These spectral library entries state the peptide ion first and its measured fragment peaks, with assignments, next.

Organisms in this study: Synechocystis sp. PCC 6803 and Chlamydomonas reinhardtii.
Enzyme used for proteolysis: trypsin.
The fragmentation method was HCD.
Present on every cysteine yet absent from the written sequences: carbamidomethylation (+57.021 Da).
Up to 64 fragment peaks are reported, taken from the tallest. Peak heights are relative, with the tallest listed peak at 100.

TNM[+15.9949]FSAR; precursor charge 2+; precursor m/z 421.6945
226.271|100.0%
480.258|33.8% [y4]
372.178|24.3%
563.292|20.8% [y5-CH4SO]
381.181|18.8%
333.188|18.3% [y3]
627.293|14.8% [y5]
216.098|12.5% [b2]
129.066|10.6%
521.257|10.1%
171.077|9.5%
315.922|9.4%
196.724|9.0%
197.038|8.6%
137.641|8.6%
354.686|8.3%
157.537|8.2%
458.140|8.0%
P(correct): 0.98

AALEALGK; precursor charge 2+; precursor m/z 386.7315
226.283|100.0%
226.267|92.2%
517.297|89.7% [y5]
630.379|88.3% [y6]
204.134|67.7% [y2]
317.217|58.7% [y3]
314.169|55.3% [ALE internal]
143.081|52.7% [b2]
157.133|30.6%
215.137|24.1%
243.133|23.9%
366.650|19.9%
147.113|19.8% [y1]
274.129|19.6%
273.441|19.5%
411.344|19.3%
728.630|19.2%
123.508|19.0%
555.437|18.6%
308.227|18.4%
399.261|18.2%
179.125|17.8%
219.138|17.3%
538.334|16.3%
281.244|16.2%
131.653|16.0%
P(correct): 0.98

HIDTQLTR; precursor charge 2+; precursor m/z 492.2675
733.381|100.0% [y6]
223.155|80.2% [a2]
846.464|57.8% [y7]
618.355|30.3% [y5]
251.150|25.5% [b2]
226.278|15.1%
175.119|10.7% [y1]
138.066|8.2%
178.133|7.2%
716.356|3.9% [y6-NH3]
348.165|3.6% [b3-H2O]
458.223|3.5% [IDTQ internal]
259.139|3.4% [y2-NH3]
715.371|3.2% [y6-H2O]
206.129|2.8%
517.307|2.7% [y4]
606.799|2.7%
483.260|2.6% [prec-H2O++]
345.139|2.5% [DTQ internal]
829.439|2.3% [y7-NH3]
689.355|2.3%
856.453|2.3%
366.177|2.3% [b3]
595.280|2.2% [b5]
327.130|2.1% [DTQ-H2O internal]
828.456|2.0% [y7-H2O]
276.166|1.9% [y2]
802.435|1.9%
158.092|1.8% [y1-NH3]
349.208|1.6%
600.344|1.6% [y5-H2O]
577.272|1.6% [b5-H2O]
549.791|1.6%
372.224|1.6% [y3-NH3]
389.250|1.5% [y3]
358.789|1.4%
125.199|1.3%
354.210|1.1%
189.542|1.1%
203.017|1.1%
P(correct): 0.99

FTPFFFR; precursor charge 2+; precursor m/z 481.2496
226.281|100.0%
713.373|69.6% [y5]
616.324|58.2% [y4]
176.107|46.2%
120.081|37.6% [immonium F]
226.265|35.7%
221.128|30.2% [a2]
469.256|27.8% [y3]
357.191|26.7% [y5++]
217.134|16.5%
249.123|11.2% [b2]
593.348|7.9%
409.778|7.8%
416.124|7.4%
286.191|7.3%
441.551|7.3%
143.290|7.1%
272.444|7.1%
151.574|6.9%
193.835|6.8%
440.441|6.6%
513.531|6.5%
551.271|6.5%
P(correct): 0.95

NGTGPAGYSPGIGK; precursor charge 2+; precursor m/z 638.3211
226.275|100.0%
471.291|56.4% [y5]
778.406|41.2% [y8]
946.496|32.9% [y10]
558.323|32.1% [y6]
204.134|29.0% [y2]
1003.516|29.0% [y11]
473.755|21.5% [y10++]
849.440|21.1% [y9]
502.264|16.6% [y11++]
721.385|15.8% [y7]
788.391|14.2%
172.071|12.9% [b2]
994.443|12.9%
176.810|12.5%
273.120|12.1% [b3]
1272.058|11.8%
1264.746|11.5%
135.501|11.2%
593.287|10.9%
247.066|10.4%
129.102|9.7% [y1-H2O]
446.596|9.6%
152.797|9.5%
349.126|9.4%
186.461|9.4%
154.473|9.3%
144.705|9.3%
P(correct): 0.99